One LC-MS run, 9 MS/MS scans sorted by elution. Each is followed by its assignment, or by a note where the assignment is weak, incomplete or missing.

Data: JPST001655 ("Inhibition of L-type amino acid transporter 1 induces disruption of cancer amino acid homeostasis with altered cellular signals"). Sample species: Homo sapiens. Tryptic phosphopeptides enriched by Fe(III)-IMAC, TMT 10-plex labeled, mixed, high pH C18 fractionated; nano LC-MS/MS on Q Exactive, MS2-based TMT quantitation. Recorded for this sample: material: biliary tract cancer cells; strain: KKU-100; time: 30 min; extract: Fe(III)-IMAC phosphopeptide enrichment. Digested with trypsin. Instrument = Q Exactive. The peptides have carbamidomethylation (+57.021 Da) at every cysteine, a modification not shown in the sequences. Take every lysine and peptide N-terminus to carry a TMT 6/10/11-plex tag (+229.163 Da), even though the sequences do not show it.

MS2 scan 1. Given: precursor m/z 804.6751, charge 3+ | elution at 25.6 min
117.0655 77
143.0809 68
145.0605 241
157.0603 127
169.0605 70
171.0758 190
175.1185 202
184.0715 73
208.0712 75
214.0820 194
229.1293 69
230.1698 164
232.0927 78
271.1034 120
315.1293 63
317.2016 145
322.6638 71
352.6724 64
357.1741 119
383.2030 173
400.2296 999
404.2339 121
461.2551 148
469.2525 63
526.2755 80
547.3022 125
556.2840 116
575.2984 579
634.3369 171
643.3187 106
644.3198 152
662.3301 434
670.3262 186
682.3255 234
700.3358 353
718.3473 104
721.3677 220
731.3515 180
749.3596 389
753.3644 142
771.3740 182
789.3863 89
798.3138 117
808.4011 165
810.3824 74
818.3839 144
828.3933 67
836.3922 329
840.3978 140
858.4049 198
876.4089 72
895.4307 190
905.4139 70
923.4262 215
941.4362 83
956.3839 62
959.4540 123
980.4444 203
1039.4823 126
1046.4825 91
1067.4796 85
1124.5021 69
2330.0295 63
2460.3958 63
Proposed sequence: SSGNSSSSGSGSGSTSAGSSS(ph)PGAR (very likely, 95%)
Monoisotopic mass: 2411.0037 Da
Precursor mass error: -0.1 ppm
Neutral mass: 2411.003 Da
Peaks accounted for:
mz,ion
117.0655,internal SG-CO
145.0605,internal SG
175.1185,y1
214.0820,internal SSG-H2O
229.1293,y2-NH3
230.1698,intact tag
232.0927,internal SSG
317.2016,b1
383.2030,y4-NH3
400.2296,y4
404.2339,b2
461.2551,b3
469.2525,y5-H3PO4
547.3022,a4
556.2840,y6-H3PO4
575.2984,b4
634.3369,a5
643.3187,y7-H3PO4
644.3198,b5-H2O
662.3301,b5
700.3358,y8-H3PO4
721.3677,a6
731.3515,b6-H2O
749.3596,b6
771.3740,y9-H3PO4
798.3138,y8
808.4011,a7
818.3839,b7-H2O
836.3922,b7
858.4049,y10-H3PO4
895.4307,a8
905.4139,b8-H2O
923.4262,b8
956.3839,y10
959.4540,y11-H3PO4
980.4444,b9
1039.4823,a10
1046.4825,y12-H3PO4
1067.4796,b10
1124.5021,b11

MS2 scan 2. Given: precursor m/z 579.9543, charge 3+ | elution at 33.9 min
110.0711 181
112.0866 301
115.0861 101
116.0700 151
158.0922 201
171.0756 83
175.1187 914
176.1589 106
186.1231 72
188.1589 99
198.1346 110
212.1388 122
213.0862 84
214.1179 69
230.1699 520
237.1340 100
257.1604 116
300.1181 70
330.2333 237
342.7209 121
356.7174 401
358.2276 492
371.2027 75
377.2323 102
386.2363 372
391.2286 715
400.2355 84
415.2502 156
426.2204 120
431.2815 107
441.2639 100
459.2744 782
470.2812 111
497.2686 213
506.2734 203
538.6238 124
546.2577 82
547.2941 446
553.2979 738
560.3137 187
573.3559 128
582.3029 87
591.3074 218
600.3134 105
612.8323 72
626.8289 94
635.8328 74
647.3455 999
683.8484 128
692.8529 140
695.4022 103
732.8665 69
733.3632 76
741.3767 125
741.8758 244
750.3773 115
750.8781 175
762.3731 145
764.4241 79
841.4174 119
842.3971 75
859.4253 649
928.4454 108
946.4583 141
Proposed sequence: QT(ph)PRSPDSTANVR (toss-up, 55%); else QTPRS(ph)PDSTANVR (toss-up, 40%)
Too few site-determining ions to place the modification firmly.
Neutral mass: 1736.841 Da
Peaks accounted for, assuming the first:
mz,ion
112.0866,R-NH3 immonium
158.0922,y1-NH3
175.1187,y1
186.1231,internal NV-CO
213.0862,internal PD
214.1179,internal NV
230.1699,intact tag
257.1604,y2-NH3
300.1181,internal SPD
330.2333,a1
358.2276,b1
371.2027,y3-NH3
391.2286,b5-H3PO4^2+
441.2639,b2-H3PO4
497.2686,b7-H3PO4^2+
546.2577,b7^2+
547.2941,parent-H3PO4^3+
560.3137,y5
591.3074,b9-H3PO4^2+
600.3134,y11^2+
626.8289,b10-H3PO4^2+
647.3455,y6
683.8484,b11-H3PO4^2+
762.3731,y7
841.4174,y8-H2O
842.3971,y8-NH3
859.4253,y8
928.4454,y9-H2O
946.4583,y9

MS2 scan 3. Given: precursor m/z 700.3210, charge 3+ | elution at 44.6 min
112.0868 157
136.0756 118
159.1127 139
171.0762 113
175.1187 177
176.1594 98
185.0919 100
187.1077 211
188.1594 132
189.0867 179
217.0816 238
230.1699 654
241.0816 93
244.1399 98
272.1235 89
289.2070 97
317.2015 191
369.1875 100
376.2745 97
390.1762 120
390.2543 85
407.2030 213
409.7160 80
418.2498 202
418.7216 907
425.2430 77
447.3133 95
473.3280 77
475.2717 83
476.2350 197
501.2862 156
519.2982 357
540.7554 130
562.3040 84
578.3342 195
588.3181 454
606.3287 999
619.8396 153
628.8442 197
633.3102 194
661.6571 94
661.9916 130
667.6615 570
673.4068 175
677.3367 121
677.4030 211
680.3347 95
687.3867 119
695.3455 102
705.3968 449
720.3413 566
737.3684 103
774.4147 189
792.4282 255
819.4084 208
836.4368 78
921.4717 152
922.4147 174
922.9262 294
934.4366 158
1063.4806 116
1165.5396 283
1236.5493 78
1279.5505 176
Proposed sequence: STTSVSEEDVSSRYS(ph)R (very likely, 95%)
Monoisotopic mass: 2097.9419 Da
Precursor mass error: -0.3 ppm
Neutral mass: 2097.941 Da
Peaks accounted for:
mz,ion
112.0868,R-NH3 immonium
136.0756,Y immonium
159.1127,internal SV-CO
171.0762,internal TS-H2O
175.1187,y1
187.1077,internal SV
189.0867,internal TS
217.0816,internal SE
230.1699,intact tag
244.1399,y2-H3PO4
289.2070,a1
317.2015,b1
369.1875,y6-H3PO4^2+
390.2543,a2
407.2030,y3-H3PO4
418.2498,b2
418.7216,y7-H3PO4^2+
476.2350,y8-H3PO4^2+
501.2862,b3-H2O
519.2982,b3
540.7554,y9-H3PO4^2+
578.3342,a4
588.3181,b4-H2O
606.3287,b4
667.6615,parent-H3PO4^3+
677.4030,a5
687.3867,b5-H2O
705.3968,b5
737.3684,y6-H3PO4
774.4147,b6-H2O
792.4282,b6
836.4368,y7-H3PO4
921.4717,b7
1165.5396,b9

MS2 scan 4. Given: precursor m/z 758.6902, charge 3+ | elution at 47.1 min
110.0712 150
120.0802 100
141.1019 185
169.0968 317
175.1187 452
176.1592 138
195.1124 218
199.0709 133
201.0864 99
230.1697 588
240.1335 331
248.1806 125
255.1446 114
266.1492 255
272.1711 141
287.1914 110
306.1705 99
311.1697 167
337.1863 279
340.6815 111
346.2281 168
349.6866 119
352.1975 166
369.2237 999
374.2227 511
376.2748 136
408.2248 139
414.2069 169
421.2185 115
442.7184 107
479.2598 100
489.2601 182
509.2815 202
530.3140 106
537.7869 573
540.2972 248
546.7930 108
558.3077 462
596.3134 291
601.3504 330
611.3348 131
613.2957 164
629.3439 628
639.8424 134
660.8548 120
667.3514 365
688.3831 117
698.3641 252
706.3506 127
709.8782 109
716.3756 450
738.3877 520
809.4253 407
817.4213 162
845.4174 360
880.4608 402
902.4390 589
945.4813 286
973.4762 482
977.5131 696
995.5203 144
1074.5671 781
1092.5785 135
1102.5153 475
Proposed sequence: GTGGVDTAAVGGVFDVS(ph)NADR (very likely, 85%)
Monoisotopic mass: 2273.0528 Da
Precursor mass error: -1.8 ppm
Neutral mass: 2273.049 Da
Peaks accounted for:
mz,ion
120.0802,F immonium
175.1187,y1
230.1697,intact tag
287.1914,b1
601.3504,b5
688.3831,a6
698.3641,b6-H2O
716.3756,b6
817.4213,b7

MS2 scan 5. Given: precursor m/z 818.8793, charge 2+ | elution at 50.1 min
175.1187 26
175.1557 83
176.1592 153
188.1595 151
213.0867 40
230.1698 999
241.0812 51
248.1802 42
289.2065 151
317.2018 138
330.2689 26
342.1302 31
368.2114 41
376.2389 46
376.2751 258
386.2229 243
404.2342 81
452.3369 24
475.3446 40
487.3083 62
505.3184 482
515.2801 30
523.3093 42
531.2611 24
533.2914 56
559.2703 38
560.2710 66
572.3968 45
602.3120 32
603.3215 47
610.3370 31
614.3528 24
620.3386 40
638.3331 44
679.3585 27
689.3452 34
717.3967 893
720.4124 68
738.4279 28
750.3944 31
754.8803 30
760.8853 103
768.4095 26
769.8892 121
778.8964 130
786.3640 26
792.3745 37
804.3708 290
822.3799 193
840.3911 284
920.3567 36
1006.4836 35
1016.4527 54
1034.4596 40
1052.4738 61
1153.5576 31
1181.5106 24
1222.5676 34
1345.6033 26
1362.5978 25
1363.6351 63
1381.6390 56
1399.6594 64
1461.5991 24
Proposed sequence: SSFSS(ph)DPDEK (likely, 75%); else SS(ph)FSSDPDEK (long shot, 20%)
Too few site-determining ions to place the modification firmly.
Neutral mass: 1635.744 Da
Peaks accounted for, assuming the first:
mz,ion
213.0867,internal DP
230.1698,intact tag
289.2065,a1
317.2018,b1
342.1302,internal PDE
376.2389,a2
376.2751,y1
386.2229,b2-H2O
404.2342,b2
487.3083,y2-H2O
505.3184,y2
523.3093,a3
533.2914,b3-H2O
603.3215,y3-NH3
610.3370,a4
620.3386,y3
638.3331,b4
717.3967,y4
769.8892,parent-H3PO4^2+
822.3799,b6-H3PO4
920.3567,b6
1034.4596,b8-H3PO4
1222.5676,y9-H3PO4

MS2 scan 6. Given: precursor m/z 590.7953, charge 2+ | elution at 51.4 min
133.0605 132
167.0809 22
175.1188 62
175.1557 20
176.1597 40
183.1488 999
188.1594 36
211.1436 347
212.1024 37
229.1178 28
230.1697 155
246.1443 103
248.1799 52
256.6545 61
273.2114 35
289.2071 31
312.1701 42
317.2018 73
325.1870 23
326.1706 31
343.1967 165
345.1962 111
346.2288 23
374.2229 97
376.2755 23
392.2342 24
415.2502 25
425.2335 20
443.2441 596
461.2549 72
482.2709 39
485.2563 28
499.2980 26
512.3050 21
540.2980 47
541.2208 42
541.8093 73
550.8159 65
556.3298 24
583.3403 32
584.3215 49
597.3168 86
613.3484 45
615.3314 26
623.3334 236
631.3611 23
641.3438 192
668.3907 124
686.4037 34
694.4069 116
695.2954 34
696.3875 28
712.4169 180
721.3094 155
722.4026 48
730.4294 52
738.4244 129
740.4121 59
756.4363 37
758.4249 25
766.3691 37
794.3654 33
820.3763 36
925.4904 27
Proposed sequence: SGS(ph)PTVPIN (near certain, 99%)
Monoisotopic mass: 1179.5740 Da
Precursor mass error: +1.8 ppm
Neutral mass: 1179.576 Da
Peaks accounted for:
mz,ion
133.0605,y1
229.1178,y2-NH3
230.1697,intact tag
246.1443,y2
289.2071,a1
317.2018,b1
325.1870,y3-H2O
326.1706,y3-NH3
343.1967,y3
346.2288,a2
374.2229,b2
443.2441,b3-H3PO4
540.2980,b4-H3PO4
541.2208,b3
541.8093,parent-H3PO4^2+
623.3334,y6-NH3
641.3438,b5-H3PO4
721.3094,b5-H2O
740.4121,b6-H3PO4
820.3763,b6-H2O

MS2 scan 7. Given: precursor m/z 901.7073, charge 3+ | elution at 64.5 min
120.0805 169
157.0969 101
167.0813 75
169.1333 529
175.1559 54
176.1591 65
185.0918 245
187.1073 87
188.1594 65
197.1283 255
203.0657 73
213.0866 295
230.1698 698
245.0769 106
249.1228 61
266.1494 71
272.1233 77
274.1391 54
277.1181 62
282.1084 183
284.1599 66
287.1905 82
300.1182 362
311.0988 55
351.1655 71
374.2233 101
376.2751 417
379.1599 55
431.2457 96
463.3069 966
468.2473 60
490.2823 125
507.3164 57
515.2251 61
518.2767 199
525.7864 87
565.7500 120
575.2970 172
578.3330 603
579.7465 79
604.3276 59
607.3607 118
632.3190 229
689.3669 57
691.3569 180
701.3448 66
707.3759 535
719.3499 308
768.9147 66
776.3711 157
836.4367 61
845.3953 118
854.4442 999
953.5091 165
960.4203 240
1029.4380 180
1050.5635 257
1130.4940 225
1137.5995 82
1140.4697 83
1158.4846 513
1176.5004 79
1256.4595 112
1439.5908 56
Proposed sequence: GSGSGGSGS(ph)DS(ph)EPDSPVFEDSK (toss-up, 55%); else GSGSGGSGS(ph)DSEPDS(ph)PVFEDSK (long shot, 35%); else GSGSGGSGSDS(ph)EPDS(ph)PVFEDSK (long shot, 5%)
Too few site-determining ions to place the modification firmly.
Neutral mass: 2702.100 Da
Peaks accounted for, assuming the first:
mz,ion
120.0805,F immonium
157.0969,internal SP-CO
167.0813,internal SP-H2O
169.1333,internal PV-CO
185.0918,internal SP
197.1283,internal PV
203.0657,internal DS
213.0866,internal PD
230.1698,intact tag
245.0769,internal ED
249.1228,internal FE-CO
266.1494,internal SPV-H2O
277.1181,internal FE
282.1084,internal PDS-H2O
284.1599,internal SPV
287.1905,b1
300.1182,internal PDS
374.2233,b2
376.2751,y1
431.2457,b3
463.3069,y2
490.2823,a4
518.2767,b4
525.7864,y7^2+
575.2970,b5
578.3330,y3
604.3276,a6
632.3190,b6
689.3669,y4-H2O
691.3569,a7
701.3448,b7-H2O
707.3759,y4
719.3499,b7
776.3711,b8
836.4367,y5-H2O
845.3953,b9-H3PO4
854.4442,y5
953.5091,y6
960.4203,b10-H3PO4
1050.5635,y7
1137.5995,y8
1256.4595,b12-H3PO4

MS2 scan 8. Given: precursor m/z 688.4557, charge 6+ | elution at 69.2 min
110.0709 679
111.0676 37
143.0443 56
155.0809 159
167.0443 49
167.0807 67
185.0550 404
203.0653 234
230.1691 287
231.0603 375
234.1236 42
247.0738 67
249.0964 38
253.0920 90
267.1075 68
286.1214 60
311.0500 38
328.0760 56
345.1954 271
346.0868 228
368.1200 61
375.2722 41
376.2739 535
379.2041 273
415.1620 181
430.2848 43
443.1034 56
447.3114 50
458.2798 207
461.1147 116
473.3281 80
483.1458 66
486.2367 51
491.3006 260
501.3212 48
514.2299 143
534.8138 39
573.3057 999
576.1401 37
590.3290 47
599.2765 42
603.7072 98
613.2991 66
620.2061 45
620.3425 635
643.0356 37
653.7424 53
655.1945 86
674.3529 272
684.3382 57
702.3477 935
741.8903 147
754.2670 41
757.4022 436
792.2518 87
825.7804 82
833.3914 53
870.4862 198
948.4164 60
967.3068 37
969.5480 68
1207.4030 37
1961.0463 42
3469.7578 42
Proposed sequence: DLDEMDDDDDDDDVGDHDDDHPGMEVVLHEDK (very likely, 90%)
Monoisotopic mass: 4124.6901 Da
Precursor mass error: +0.1 ppm
Neutral mass: 4124.691 Da
Peaks accounted for:
mz,ion
110.0709,H immonium
155.0809,internal PG
203.0653,internal DD-CO
230.1691,intact tag
231.0603,internal DD
247.0738,internal MD
249.0964,internal HE-H2O
253.0920,internal DH
267.1075,internal HE
286.1214,internal PGM
345.1954,b1
346.0868,internal DDD
368.1200,internal DHD
376.2739,y1
379.2041,y4^2+
415.1620,internal PGME
430.2848,a2
458.2798,b2
461.1147,internal DDDD
483.1458,internal DHDD
491.3006,y2
514.2299,internal PGMEV
534.8138,y7^2+
573.3057,b3
590.3290,y8-H2O^2+
613.2991,internal PGMEVV
620.3425,y3
674.3529,a4
684.3382,b4-H2O
702.3477,b4
741.8903,y11^2+
757.4022,y4
833.3914,b5
870.4862,y5
948.4164,b6
969.5480,y6

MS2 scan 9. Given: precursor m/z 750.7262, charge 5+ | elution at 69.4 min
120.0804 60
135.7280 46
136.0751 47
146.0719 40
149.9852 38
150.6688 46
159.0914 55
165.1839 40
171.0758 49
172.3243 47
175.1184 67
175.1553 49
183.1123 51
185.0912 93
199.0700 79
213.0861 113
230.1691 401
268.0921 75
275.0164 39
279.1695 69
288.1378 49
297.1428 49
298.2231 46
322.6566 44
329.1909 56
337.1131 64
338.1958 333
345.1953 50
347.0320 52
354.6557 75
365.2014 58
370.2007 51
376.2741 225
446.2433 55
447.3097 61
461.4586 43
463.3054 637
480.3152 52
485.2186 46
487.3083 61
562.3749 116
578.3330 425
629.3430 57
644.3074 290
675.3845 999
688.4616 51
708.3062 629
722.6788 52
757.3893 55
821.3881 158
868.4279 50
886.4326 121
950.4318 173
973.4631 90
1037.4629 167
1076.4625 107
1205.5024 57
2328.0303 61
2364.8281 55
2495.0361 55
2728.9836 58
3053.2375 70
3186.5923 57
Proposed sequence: DTM(ox)DLESSS(ph)S(ph)EEEKEDDDDALVPDSK (long shot, 30%); else DTM(ox)DLESS(ph)S(ph)SEEEKEDDDDALVPDSK (long shot, 30%); else DTM(ox)DLESS(ph)SS(ph)EEEKEDDDDALVPDSK (long shot, 25%)
Too few site-determining ions to place the modification firmly.
Neutral mass: 3748.595 Da
Peaks accounted for, assuming the first:
mz,ion
185.0912,internal PD-CO
213.0861,internal PD
230.1691,intact tag
329.1909,y4-H2O^2+
338.1958,y4^2+
345.1953,b1
376.2741,y1
446.2433,b2
463.3054,y2
487.3083,internal EK
578.3330,y3
644.3074,b4-CH4SO
675.3845,y4
708.3062,b4
757.3893,b5-CH4SO
821.3881,b5
886.4326,b6-CH4SO
950.4318,b6
973.4631,b7-CH4SO
1037.4629,b7